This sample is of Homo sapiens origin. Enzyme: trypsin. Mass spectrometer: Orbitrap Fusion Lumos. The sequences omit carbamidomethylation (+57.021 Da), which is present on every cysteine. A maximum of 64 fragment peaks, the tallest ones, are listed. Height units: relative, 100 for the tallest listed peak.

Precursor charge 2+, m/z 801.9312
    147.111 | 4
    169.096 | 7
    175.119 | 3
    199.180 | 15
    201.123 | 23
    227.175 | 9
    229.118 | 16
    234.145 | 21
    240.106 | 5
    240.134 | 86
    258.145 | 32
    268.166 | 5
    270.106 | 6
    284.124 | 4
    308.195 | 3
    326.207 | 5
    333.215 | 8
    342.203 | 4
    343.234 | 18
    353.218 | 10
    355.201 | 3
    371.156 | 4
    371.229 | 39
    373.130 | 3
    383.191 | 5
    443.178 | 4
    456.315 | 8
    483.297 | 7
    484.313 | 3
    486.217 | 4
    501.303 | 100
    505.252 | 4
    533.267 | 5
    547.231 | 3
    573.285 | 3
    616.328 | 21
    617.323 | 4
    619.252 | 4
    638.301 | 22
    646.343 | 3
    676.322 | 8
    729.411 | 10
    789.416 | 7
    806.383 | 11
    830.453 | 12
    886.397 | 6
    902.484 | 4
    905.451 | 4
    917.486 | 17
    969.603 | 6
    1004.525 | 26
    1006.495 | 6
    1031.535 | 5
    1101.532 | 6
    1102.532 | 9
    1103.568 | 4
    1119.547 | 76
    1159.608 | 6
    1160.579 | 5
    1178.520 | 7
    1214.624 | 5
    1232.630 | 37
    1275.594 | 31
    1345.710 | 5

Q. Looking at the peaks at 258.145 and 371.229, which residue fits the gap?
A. The spacing comes out at 113.084. That corresponds to leucine or isoleucine (L/I), residue mass 113.084.

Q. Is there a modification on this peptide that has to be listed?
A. No, none.

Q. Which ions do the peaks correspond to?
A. 147.111 [y1] | 234.145 [y2] | 333.215 [y3] | 501.303 [y5] | 616.328 [y6] | 729.411 [y7] | 830.453 [y8] | 917.486 [y9] | 1004.525 [y10] | 1119.547 [y11] | 1232.630 [y12] | 1345.710 [y13] | 258.145 [b3] | 371.229 [b4] | 484.313 [b5] | 483.297 [y5-18] | 1101.532 [y11-18] | 1102.532 [y11-17] | 1214.624 [y12-18] | 240.134 [b3-18] | 353.218 [b4-18] | 343.234 [a4] | 456.315 [a5] | 169.096 [int(PA)] | 199.180 [int(LL-28)] | 201.123 [int(SL)] | 227.175 [int(LL)] | 268.166 [int(PAV)] | 284.124 [int(DPA)] | 342.203 [int(LID)] | 383.191 [int(DPAV)]

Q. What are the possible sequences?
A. GSLLIDSSTIDPAVSK
Posterior probability: 99%
Likely co-fragmented peptide: DLVPGDTVCLSVGDR, charge 2, m/z 801.89; its peaks: 175.119 [y1] | 229.118 [b2] | 533.267 [y5] | 806.383 [y7] | 905.451 [y8] | 1006.495 [y9] | 1275.594 [y12]